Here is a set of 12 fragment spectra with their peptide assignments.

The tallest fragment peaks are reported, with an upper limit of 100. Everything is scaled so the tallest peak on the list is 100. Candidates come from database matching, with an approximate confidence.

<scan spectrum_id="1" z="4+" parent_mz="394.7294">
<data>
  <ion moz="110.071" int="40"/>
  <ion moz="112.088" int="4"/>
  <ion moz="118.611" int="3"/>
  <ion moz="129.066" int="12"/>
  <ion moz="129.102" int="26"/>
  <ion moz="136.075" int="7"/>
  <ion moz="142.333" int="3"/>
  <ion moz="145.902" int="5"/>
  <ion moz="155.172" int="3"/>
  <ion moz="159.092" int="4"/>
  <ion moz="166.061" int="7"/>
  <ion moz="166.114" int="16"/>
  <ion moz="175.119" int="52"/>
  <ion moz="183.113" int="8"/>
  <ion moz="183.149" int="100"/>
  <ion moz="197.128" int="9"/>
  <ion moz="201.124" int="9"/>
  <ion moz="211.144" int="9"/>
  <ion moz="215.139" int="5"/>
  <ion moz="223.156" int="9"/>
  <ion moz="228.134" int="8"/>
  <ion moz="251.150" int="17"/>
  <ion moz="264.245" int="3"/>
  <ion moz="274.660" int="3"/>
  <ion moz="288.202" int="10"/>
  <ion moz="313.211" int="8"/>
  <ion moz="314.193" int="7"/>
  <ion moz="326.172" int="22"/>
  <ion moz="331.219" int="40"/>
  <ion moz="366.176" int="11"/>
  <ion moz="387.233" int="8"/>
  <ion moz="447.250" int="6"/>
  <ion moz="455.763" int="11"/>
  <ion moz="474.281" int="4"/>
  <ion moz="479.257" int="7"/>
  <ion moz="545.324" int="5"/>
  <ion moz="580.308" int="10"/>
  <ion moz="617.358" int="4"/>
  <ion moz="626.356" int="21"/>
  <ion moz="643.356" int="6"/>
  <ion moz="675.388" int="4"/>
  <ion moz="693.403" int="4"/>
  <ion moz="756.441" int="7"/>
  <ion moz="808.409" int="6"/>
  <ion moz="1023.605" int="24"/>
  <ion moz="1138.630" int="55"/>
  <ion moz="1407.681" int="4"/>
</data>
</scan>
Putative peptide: AGVPIDIHLTLDRR (99%)
Explained peaks: 110.07 H immonium; 112.09 R-NH3 immonium; 129.07 b2; 166.11 y2++; 175.12 y1; 183.15 PI-CO internal; 197.13 VP internal; 211.14 PI internal; 215.14 LT internal; 223.16 IH-CO internal; 228.13 b3; 251.15 IH internal; 313.21 y2-H2O; 314.19 y2-NH3; 326.17 PID internal; 331.22 y2; 366.18 DIH internal; 387.23 y6++; 447.25 y7-NH3++; 455.76 y7++; 479.26 IDIH internal; 617.36 y10-H2O++; 626.36 y10++; 643.36 y5-NH3; 756.44 y6-NH3; 1023.61 y8; 1138.63 y9

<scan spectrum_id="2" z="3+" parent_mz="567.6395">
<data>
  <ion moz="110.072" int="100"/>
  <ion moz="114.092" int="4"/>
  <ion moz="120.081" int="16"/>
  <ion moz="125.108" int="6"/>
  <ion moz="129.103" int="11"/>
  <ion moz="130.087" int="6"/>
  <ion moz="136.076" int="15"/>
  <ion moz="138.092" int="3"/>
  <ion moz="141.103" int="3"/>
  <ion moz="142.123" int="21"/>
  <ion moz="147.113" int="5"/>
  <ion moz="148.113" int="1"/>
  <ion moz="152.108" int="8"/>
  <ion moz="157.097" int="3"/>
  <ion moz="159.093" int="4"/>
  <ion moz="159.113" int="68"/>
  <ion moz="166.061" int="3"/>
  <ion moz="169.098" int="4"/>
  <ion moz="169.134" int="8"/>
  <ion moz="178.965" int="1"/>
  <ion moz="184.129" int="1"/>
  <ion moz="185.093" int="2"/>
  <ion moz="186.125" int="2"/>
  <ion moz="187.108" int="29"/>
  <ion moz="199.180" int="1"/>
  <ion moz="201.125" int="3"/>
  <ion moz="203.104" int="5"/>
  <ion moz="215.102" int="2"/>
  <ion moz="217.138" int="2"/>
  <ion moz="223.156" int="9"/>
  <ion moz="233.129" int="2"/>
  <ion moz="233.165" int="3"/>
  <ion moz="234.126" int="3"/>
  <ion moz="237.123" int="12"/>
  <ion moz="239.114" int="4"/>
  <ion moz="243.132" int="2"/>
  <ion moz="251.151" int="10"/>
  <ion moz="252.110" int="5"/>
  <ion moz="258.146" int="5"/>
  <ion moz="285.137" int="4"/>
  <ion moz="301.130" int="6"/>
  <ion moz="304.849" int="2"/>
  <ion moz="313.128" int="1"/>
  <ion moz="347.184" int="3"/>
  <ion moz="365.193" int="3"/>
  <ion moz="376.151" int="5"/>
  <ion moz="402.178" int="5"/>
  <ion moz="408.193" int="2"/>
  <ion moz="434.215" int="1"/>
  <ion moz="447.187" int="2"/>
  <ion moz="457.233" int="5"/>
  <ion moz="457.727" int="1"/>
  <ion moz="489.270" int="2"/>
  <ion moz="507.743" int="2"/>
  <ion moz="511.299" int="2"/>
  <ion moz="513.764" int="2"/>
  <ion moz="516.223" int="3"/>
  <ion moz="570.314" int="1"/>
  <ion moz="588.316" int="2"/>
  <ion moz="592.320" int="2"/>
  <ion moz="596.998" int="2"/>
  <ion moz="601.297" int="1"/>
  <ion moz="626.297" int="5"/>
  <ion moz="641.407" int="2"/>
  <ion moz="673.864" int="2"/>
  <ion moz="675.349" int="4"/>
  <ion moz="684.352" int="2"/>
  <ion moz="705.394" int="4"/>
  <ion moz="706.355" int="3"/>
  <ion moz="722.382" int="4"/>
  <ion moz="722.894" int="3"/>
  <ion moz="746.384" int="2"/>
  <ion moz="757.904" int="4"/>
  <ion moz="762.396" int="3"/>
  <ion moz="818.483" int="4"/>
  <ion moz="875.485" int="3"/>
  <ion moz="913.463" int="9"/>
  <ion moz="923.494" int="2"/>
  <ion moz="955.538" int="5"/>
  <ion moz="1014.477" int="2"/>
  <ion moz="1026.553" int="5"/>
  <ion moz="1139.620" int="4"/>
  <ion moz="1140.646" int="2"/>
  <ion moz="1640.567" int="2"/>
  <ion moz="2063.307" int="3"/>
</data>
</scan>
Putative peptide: SVAPYDLHILALNM[+15.9949]K (99%)
Explained peaks: 110.07 H immonium; 129.10 y1-H2O; 130.09 y1-NH3; 136.08 Y immonium; 147.11 y1; 159.11 a2; 169.10 b2-H2O; 187.11 b2; 223.16 LH-CO internal; 251.15 LH internal; 258.15 b3; 376.15 PYD internal; 408.19 y3; 447.19 APYD internal; 592.32 y5; 626.30 PYDLH internal; 673.86 y11++; 705.39 y6; 722.38 y12++; 746.38 b7; 757.90 y13++; 818.48 y7; 955.54 y8

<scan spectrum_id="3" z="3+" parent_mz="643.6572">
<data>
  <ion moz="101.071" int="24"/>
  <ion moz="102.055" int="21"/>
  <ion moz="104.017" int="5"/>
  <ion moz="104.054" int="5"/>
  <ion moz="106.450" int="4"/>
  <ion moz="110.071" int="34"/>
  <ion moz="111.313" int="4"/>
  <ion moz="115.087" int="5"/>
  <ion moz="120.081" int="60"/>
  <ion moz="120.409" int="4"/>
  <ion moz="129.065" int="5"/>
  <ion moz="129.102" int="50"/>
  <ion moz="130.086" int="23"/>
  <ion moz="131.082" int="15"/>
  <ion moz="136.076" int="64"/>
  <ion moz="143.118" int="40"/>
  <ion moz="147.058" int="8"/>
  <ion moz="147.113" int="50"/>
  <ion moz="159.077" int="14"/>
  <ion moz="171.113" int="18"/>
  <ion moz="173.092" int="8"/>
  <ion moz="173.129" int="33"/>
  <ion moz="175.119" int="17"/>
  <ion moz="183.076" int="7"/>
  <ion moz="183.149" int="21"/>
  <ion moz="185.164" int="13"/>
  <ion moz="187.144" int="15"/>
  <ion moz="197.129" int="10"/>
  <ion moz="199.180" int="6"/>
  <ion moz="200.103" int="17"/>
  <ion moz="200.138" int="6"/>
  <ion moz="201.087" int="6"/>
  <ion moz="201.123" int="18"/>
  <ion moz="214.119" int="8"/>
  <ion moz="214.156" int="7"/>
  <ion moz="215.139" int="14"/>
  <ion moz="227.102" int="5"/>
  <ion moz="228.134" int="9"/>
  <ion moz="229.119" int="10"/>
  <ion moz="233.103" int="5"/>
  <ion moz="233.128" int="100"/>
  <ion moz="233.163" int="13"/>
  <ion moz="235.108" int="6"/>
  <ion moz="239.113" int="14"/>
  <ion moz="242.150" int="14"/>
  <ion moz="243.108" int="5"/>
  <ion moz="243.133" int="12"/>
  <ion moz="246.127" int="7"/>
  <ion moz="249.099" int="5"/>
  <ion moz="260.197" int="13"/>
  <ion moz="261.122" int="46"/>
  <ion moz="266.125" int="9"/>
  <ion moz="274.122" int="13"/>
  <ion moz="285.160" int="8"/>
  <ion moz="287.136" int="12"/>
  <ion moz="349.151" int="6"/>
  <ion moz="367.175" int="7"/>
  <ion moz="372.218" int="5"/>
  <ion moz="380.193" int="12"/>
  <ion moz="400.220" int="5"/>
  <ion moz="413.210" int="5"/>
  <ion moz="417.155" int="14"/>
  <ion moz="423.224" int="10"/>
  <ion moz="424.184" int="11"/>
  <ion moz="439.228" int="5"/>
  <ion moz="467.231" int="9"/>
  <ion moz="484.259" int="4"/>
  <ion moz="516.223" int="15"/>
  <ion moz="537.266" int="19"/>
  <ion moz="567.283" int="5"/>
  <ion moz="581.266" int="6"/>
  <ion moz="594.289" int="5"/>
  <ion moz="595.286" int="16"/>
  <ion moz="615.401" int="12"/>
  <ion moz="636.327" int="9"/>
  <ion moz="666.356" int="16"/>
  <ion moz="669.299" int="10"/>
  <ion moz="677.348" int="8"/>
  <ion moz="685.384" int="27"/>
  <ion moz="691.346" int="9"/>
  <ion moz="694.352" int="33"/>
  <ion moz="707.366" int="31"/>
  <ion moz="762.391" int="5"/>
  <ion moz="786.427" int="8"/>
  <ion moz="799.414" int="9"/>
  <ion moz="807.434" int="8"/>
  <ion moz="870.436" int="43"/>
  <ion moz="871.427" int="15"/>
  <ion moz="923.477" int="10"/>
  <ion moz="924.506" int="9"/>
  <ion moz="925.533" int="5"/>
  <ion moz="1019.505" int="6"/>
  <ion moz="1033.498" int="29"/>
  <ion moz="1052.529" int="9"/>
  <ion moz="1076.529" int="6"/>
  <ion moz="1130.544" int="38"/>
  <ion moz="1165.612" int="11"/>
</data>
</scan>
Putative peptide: VC[+71.0371]NQIGIPYYAVNFEK (90%)
Explained peaks: 101.07 Q immonium; 102.06 E immonium; 120.08 F immonium; 129.10 y1-H2O; 130.09 y1-NH3; 136.08 Y immonium; 147.11 y1; 246.13 a2; 274.12 b2; 417.16 C[+71.0371]NQ internal; 423.22 y3; 424.18 PYY internal; 516.22 b4; 537.27 y4; 594.29 PYYAV internal; 669.30 b6-NH3; 707.37 y6; 762.39 y13-H2O++; 799.41 b7; 870.44 y7; 1033.50 y8; 1130.54 y9

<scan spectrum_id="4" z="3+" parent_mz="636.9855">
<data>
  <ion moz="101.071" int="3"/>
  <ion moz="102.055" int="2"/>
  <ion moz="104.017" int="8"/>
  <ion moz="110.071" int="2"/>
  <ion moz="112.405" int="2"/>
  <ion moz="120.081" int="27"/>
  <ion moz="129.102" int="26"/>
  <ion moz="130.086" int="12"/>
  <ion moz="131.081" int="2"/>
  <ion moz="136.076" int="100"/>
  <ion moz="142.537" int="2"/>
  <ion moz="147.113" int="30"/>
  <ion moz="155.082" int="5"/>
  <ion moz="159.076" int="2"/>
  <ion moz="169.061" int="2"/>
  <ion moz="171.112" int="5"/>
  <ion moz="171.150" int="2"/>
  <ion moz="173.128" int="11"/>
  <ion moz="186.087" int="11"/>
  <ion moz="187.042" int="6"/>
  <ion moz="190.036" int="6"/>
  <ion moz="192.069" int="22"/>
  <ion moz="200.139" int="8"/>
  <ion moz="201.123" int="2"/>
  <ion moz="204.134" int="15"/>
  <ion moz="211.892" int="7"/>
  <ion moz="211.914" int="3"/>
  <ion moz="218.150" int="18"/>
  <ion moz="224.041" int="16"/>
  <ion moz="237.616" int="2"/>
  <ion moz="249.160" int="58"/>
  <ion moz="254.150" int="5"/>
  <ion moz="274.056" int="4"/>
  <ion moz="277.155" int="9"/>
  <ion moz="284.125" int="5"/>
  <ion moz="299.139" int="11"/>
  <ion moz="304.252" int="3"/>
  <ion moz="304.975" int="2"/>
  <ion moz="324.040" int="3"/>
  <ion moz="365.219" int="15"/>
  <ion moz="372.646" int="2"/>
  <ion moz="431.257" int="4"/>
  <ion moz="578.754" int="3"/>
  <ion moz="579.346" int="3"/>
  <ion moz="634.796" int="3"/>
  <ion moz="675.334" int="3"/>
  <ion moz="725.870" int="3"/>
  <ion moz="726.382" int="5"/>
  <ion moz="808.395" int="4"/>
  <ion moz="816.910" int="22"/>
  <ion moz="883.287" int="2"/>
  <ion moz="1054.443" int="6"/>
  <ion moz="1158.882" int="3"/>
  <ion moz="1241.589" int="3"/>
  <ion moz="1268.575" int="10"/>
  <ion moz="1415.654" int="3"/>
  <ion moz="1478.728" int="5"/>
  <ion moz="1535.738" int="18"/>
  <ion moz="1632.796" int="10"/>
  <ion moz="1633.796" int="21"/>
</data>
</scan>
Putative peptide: IYPGENVGRGGDDTLFAK (90%)
Explained peaks: 102.06 E immonium; 120.08 F immonium; 129.10 y1-H2O; 130.09 y1-NH3; 136.08 Y immonium; 147.11 y1; 155.08 PG internal; 200.14 y2-H2O; 201.12 y2-NH3; 218.15 y2; 249.16 a2; 277.16 b2; 284.13 PGE internal; 365.22 y3; 579.35 y5; 675.33 y13++; 808.40 y16-NH3++; 816.91 y16++; 1478.73 y14; 1535.74 y15; 1632.80 y16

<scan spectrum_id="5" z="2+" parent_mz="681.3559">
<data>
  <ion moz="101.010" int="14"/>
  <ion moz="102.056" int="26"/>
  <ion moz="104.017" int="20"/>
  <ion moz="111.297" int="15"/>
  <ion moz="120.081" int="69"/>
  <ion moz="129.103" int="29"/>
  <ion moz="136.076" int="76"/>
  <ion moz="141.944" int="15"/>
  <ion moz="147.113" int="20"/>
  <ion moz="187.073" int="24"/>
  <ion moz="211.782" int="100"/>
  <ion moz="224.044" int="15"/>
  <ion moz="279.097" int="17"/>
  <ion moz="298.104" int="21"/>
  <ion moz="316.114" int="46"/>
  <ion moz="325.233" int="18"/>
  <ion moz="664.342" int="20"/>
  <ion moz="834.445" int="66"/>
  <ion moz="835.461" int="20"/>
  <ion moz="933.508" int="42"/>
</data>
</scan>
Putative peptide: EGEIVGIFPSGTR (90%)
Explained peaks: 102.06 a1; 120.08 F immonium; 187.07 b2; 298.10 b3-H2O; 316.11 b3; 664.34 y6; 834.45 y8; 933.51 y9

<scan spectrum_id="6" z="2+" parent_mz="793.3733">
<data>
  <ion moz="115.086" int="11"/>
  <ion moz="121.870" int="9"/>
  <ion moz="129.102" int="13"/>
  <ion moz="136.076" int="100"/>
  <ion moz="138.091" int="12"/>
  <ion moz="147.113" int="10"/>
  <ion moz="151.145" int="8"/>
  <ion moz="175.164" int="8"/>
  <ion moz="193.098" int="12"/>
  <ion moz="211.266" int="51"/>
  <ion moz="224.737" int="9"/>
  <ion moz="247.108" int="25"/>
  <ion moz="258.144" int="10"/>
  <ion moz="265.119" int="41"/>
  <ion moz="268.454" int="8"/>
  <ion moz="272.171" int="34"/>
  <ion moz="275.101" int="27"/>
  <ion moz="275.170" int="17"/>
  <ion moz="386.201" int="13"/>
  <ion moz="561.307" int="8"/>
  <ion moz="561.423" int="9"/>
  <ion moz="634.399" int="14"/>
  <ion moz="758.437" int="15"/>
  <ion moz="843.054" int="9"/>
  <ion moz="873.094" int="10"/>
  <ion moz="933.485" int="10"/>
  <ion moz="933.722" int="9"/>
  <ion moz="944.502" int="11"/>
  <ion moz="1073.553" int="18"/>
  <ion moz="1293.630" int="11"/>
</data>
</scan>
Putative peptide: EYGYEADGALLEQK (90%)
Explained peaks: 129.10 y1-H2O; 136.08 Y immonium; 147.11 y1; 258.14 y2-NH3; 265.12 a2; 275.10 b2-H2O; 275.17 y2; 386.20 y3-H2O; 758.44 y7; 944.50 y9; 1073.55 y10; 1293.63 y12

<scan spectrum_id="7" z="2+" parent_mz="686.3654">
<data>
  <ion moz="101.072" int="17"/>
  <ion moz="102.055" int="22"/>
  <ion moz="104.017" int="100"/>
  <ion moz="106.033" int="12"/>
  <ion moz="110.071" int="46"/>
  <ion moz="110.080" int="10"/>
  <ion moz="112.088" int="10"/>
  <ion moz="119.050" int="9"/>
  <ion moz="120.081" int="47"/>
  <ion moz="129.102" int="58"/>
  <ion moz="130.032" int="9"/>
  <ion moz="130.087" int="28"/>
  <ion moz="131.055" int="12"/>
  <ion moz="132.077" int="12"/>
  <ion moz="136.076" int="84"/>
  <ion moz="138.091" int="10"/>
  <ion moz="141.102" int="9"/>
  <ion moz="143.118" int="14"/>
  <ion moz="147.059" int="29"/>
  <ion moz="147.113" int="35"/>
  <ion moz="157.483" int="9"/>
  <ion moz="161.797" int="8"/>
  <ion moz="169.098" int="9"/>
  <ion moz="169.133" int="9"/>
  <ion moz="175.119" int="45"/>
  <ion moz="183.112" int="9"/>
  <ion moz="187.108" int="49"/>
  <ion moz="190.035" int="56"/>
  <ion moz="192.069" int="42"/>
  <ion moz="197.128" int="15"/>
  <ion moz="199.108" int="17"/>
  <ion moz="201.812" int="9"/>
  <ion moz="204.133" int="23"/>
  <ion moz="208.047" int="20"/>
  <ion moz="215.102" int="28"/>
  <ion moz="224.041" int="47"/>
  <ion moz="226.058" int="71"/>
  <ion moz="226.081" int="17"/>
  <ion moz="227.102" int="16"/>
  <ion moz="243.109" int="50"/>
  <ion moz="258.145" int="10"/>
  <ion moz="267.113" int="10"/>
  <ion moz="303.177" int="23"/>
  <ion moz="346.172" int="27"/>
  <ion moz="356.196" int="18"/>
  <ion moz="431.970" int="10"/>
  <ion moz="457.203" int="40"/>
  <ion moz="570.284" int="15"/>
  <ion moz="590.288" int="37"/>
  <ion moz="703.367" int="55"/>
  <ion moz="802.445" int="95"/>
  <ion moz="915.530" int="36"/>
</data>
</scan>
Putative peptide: DVNQIVIATDAGR (99%)
Explained peaks: 101.07 Q immonium; 112.09 R-NH3 immonium; 175.12 y1; 187.11 a2; 215.10 b2; 303.18 y3; 457.20 b4; 570.28 b5; 590.29 y6; 703.37 y7; 802.45 y8; 915.53 y9

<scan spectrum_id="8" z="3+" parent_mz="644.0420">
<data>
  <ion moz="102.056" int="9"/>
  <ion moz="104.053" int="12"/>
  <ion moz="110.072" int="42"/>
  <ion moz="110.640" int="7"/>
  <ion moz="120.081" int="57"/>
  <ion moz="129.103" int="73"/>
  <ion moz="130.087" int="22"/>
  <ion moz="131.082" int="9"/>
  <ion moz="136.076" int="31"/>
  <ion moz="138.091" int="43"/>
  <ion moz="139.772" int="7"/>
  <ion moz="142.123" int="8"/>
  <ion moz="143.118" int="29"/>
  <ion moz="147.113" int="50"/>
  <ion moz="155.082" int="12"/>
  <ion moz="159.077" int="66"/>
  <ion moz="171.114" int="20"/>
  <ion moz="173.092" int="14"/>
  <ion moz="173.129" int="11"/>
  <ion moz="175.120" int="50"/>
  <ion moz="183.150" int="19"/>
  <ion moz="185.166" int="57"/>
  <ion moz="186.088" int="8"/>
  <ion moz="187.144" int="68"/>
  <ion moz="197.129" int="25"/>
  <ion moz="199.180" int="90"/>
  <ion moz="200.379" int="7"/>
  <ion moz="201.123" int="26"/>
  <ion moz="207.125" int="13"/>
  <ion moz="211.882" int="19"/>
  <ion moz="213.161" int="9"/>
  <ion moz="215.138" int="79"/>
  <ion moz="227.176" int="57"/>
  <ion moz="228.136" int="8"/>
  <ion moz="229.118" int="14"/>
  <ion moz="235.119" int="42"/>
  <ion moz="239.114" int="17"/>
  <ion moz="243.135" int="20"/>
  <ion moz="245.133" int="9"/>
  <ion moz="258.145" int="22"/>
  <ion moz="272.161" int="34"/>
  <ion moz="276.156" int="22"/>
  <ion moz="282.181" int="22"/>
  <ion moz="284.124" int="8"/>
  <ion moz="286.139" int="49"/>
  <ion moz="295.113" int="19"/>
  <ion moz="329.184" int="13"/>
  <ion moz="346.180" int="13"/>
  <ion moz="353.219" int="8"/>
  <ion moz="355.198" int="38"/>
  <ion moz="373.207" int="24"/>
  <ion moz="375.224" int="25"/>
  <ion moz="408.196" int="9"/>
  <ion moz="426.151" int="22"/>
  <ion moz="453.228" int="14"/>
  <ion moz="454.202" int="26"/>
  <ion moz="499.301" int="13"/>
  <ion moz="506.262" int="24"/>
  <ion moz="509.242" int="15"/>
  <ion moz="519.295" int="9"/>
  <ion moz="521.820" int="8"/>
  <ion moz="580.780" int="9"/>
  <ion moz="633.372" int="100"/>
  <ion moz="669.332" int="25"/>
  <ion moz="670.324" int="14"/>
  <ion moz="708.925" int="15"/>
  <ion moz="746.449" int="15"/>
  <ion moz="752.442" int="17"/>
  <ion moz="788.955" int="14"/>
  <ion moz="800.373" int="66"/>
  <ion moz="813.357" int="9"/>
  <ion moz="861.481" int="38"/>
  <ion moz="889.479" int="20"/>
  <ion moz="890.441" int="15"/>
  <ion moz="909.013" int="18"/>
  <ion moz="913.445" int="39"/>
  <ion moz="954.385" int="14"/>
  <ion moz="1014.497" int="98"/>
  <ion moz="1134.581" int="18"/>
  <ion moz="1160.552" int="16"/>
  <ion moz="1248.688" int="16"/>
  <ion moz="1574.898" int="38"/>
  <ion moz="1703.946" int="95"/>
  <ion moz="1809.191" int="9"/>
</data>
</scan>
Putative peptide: ILEASGLTYTIIRPGGLR (90%)
Explained peaks: 102.06 E immonium; 136.08 Y immonium; 175.12 y1; 199.18 a2; 227.18 b2; 499.30 y5; 708.93 y13++; 752.44 y14++; 909.01 y17++; 1574.90 y15; 1703.95 y16

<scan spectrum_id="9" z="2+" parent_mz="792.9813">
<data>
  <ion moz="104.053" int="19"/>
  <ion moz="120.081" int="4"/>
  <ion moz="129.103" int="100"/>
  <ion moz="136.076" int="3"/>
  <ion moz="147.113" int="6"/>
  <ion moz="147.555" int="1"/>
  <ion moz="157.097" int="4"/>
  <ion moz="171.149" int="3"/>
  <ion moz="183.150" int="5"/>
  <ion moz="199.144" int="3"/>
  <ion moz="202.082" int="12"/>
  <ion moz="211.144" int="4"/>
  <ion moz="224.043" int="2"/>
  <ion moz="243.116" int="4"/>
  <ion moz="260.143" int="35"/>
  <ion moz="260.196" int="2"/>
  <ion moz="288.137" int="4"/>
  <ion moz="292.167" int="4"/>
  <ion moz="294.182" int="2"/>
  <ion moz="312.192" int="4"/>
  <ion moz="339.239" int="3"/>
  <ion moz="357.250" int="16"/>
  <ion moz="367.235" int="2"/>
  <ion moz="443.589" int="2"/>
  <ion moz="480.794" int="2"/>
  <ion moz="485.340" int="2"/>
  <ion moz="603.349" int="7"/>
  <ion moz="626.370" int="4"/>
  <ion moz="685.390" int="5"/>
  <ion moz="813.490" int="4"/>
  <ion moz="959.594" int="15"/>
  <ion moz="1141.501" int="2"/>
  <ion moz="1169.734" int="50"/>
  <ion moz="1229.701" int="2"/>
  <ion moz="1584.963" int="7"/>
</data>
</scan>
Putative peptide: GVMKPIPTLYKPLK (99%)
Explained peaks: 104.05 M immonium; 129.10 a2; 136.08 Y immonium; 147.11 y1; 157.10 b2; 183.15 PI-CO internal; 211.14 PI internal; 260.14 a3; 260.20 y2; 288.14 b3; 292.17 YK internal; 294.18 IPT-H2O internal; 312.19 IPT internal; 339.24 y3-H2O; 357.25 y3; 485.34 y4; 603.35 PTLYK internal; 626.37 b6; 685.39 PIPTLY internal; 959.59 y8; 1169.73 y10; 1584.96 parent

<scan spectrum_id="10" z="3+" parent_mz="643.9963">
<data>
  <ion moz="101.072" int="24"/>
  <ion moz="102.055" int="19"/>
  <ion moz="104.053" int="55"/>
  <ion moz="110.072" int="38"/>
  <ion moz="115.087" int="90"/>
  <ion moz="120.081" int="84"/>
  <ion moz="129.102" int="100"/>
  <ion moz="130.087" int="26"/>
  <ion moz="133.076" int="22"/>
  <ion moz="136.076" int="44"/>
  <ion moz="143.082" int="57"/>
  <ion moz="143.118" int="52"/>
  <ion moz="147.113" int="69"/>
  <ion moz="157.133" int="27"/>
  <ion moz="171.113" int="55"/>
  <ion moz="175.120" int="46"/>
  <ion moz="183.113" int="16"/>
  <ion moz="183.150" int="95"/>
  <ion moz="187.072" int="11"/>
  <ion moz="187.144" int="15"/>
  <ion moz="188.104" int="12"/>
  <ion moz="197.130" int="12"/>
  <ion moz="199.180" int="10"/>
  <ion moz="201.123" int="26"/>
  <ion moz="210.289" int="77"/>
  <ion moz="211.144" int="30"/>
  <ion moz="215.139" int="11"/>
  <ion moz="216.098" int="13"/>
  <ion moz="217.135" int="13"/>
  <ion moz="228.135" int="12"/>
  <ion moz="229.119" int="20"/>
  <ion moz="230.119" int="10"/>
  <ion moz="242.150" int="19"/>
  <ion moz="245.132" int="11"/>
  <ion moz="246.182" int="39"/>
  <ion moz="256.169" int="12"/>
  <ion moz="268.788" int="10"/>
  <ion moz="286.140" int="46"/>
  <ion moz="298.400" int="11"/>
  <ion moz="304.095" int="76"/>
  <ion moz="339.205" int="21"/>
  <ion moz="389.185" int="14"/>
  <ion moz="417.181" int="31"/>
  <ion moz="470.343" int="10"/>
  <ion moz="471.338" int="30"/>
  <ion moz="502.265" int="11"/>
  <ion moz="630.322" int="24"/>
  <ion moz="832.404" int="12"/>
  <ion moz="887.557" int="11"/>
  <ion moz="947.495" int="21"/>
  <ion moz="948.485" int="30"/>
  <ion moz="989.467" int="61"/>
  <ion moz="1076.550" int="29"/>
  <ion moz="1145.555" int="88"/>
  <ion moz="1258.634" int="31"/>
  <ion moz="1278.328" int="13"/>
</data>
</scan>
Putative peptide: AAIGDMILGVSAHTMSEVK (90%)
Explained peaks: 102.06 E immonium; 104.05 M immonium; 110.07 H immonium; 115.09 a2; 129.10 y1-H2O; 130.09 y1-NH3; 143.08 b2; 147.11 y1; 242.15 AIG internal; 246.18 y2; 256.17 b3; 286.14 IGD internal; 304.10 GDM internal; 417.18 IGDM internal; 989.47 y9; 1145.56 y11; 1258.63 y12

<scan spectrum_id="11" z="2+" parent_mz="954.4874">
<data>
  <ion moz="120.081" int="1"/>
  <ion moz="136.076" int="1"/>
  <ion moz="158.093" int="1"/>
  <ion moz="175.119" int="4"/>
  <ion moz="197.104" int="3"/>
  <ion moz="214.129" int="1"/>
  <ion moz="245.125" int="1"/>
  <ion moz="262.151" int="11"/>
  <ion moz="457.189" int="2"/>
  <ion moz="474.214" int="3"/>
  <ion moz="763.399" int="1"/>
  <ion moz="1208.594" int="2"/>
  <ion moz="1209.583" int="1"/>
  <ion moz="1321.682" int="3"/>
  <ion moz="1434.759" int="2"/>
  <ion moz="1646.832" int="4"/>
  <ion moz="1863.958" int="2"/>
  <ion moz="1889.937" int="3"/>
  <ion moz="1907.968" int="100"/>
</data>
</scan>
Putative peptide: GRMEILNSMLATLSESR (90%)
Explained peaks: 158.09 y1-NH3; 175.12 y1; 197.10 b2-NH3; 214.13 b2; 245.13 y2-NH3; 262.15 y2; 457.19 b4-NH3; 474.21 b4; 763.40 y7; 1208.59 y11; 1321.68 y12; 1434.76 y13; 1646.83 b15; 1907.97 parent

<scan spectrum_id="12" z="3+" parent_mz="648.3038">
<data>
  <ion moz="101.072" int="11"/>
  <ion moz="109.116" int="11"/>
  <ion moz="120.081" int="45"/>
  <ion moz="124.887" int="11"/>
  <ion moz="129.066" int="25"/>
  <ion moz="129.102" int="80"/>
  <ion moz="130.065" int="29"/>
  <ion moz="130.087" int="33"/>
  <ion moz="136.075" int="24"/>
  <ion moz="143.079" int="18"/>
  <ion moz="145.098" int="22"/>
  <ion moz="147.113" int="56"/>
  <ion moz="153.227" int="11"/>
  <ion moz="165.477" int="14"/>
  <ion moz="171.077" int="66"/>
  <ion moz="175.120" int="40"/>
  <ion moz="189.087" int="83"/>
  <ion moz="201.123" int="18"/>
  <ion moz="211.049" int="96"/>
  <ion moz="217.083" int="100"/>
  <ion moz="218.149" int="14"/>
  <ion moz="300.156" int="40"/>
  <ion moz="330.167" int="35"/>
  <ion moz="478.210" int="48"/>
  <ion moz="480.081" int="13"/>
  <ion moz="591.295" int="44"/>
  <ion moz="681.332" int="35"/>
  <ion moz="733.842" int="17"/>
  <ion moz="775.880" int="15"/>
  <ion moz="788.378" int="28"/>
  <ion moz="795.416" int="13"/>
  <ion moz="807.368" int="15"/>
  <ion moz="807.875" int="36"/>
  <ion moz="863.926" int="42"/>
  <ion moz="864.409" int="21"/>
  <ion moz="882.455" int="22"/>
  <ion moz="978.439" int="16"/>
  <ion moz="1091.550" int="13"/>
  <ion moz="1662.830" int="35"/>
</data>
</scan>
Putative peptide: TDLFSREEINM[+15.9949]IC[+71.0371]ER (90%)
Explained peaks: 120.08 F immonium; 175.12 y1; 189.09 a2; 217.08 b2; 330.17 b3; 478.21 y3; 591.30 y4; 733.84 y11++; 788.38 y6-CH4SO; 807.37 y12++; 863.93 y13++; 1091.55 b9; 1662.83 y13-CH4SO

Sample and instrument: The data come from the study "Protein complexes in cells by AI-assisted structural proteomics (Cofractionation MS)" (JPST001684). Species of origin: Bacillus subtilis subsp. subtilis str. 168. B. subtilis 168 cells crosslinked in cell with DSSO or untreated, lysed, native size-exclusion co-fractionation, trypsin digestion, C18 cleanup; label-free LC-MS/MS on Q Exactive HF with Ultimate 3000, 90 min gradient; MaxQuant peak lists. Protein digestion was performed with trypsin.